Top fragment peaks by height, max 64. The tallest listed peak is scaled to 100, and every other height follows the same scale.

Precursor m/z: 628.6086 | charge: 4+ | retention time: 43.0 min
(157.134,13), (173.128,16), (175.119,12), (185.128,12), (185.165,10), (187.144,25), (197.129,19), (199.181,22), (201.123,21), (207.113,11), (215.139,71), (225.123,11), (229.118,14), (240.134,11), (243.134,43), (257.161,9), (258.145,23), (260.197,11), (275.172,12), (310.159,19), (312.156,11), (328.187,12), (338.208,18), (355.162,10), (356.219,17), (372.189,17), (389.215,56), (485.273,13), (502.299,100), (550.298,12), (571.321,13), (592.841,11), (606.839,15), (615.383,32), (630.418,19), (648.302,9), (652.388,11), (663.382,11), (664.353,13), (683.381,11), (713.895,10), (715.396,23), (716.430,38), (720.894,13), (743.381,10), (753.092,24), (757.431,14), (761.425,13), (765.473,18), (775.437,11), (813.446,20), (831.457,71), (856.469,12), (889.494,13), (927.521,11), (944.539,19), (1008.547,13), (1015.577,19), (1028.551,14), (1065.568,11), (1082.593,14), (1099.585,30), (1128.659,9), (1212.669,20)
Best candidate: ELIIGDRQTGKTALAIDTIINQK (secure, 99%)
Modified residues: none | Monoisotopic mass: 2510.4068 Da | Intensity explained: 59% | Backbone bonds with an ion: 11 of 22 | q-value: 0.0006 | Residues whose order the peaks leave open: E1-L2, I4-A13, Q22-K23
Fragment assignments: 502.30 -> y4, 215.14 -> a2, 831.46 -> y7, 389.22 -> y3, 243.13 -> b2, 716.43 -> y6, 615.38 -> y5, 258.15 -> y2-NH3, 201.12 -> int ID-CO, 813.45 -> y7-H2O, 1015.58 -> y9, 944.54 -> y8, 338.21 -> b3-H2O, 372.19 -> y3-NH3, 356.22 -> b3, 229.12 -> int ID, 485.27 -> y4-NH3, 1008.55 -> b9-H2O, 889.49 -> b17-H2O++, 157.13 -> int AL-CO, 275.17 -> y2, 185.13 -> int AL, 683.38 -> b13-H2O++, 775.44 -> b15-H2O++, 1065.57 -> b10-H2O, 225.12 -> b2-H2O, 927.52 -> y8-NH3, 257.16 -> y2-H2O, 1128.66 -> y10

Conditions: In terms of species, the sample is from Drosophila melanogaster. Recorded for this sample: material: ovary; genotype: transgenic Zucchini-TurboID; treatment: bait: Zucchini-TurboID; extract: streptavidin-enriched biotinylated peptides. The digest was prepared with trypsin. Precursors were fragmented using HCD; instrument: Orbitrap Eclipse.